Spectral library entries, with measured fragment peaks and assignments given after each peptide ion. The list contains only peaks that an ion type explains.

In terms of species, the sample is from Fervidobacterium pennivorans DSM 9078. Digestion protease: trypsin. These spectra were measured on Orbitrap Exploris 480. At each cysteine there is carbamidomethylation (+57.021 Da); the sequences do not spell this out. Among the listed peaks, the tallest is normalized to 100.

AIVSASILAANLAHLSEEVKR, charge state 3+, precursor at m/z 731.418
157.133;100 [a2] 173.128;6 [internal SI-CO] 175.119;33 [y1] 185.128;88 [b2] 185.163;23 [internal IV-CO]
187.107;10 [internal VS] 201.123;15 [internal SI] 213.160;13 [internal IV] 246.109;6 [internal SAS] 284.198;14 [b3]
353.220;6 [b4-H2O] 359.194;6 [internal SASI] 648.354;6 [y11²⁺] 648.853;6 [y11²⁺ isotope] 683.873;11 [y12²⁺]
684.379;12 [y12²⁺ isotope] 719.394;22 [y13²⁺] 719.895;24 [y13²⁺ isotope] 747.399;19 [y6] 775.935;36 [y14²⁺]
776.436;39 [y14²⁺ isotope] 832.478;9 [y15²⁺] 832.978;14 [y15²⁺ isotope] 860.483;19 [y7] 875.998;26 [y16²⁺]
876.493;38 [y16²⁺ isotope] 911.519;13 [y17²⁺] 946.513;9 [y18-NH3²⁺] 955.028;30 [y18²⁺] 955.530;53 [y18²⁺ isotope]
997.540;32 [y8] 1004.563;16 [y19²⁺] 1068.578;32 [y9] 1181.664;10 [y10] 1295.707;16 [y11]
1366.743;18 [y12] 1437.777;18 [y13] 1550.856;10 [y14]
Probability correct: 99%

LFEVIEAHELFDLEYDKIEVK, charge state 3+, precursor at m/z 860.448
120.081;100 [immonium F] 129.102;57 [y1-H2O] 130.086;15 [y1-NH3] 136.076;27 [immonium Y] 147.113;32 [y1]
201.124;17 [internal EV-CO] 215.139;15 [internal IE-CO] 229.119;15 [internal EV] 233.165;89 [a2] 243.134;12 [internal IE]
246.181;16 [y2] 249.123;11 [internal FE-CO] 261.159;64 [b2] 277.119;22 [internal FE] 375.224;15 [y3]
376.184;11 [internal FEV] 390.202;40 [b3] 489.268;11 [b4] 616.398;11 [y5] 731.410;10 [b6]
843.422;14 [b14²⁺] 889.457;12 [y14²⁺] 889.951;14 [y14²⁺ isotope] 894.496;18 [y7] 924.968;10 [b15²⁺]
925.465;13 [b15²⁺ isotope] 973.478;12 [b16-H2O²⁺] 989.494;15 [y16²⁺] 1023.531;14 [y8] 1046.041;14 [y17²⁺]
1046.535;24 [b17²⁺] 1068.524;15 [b9] 1095.561;11 [y18²⁺] 1136.601;14 [y9] 1160.081;12 [y19²⁺]
1160.591;31 [y19²⁺ isotope] 1233.622;11 [y20²⁺] 1251.626;14 [y10] 1398.729;16 [y11] 1511.800;12 [y12]
Probability correct: 99%

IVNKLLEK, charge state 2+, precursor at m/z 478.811
129.102;100 [y1-H2O] 130.086;25 [y1-NH3] 147.113;43 [y1] 185.165;45 [a2] 213.160;11 [b2]
258.145;8 [y2-H2O] 276.155;5 [y2] 327.208;15 [b3] 356.221;8 [internal LLE] 372.736;9 [y6²⁺]
389.243;7 [y3] 422.268;6 [y7²⁺] 455.298;5 [b4] 469.316;5 [internal NKLL] 502.324;11 [y4]
568.380;5 [b5] 630.411;7 [y5] 727.440;5 [y6-NH3] 744.462;39 [y6] 843.538;19 [y7]
Probability correct: 99%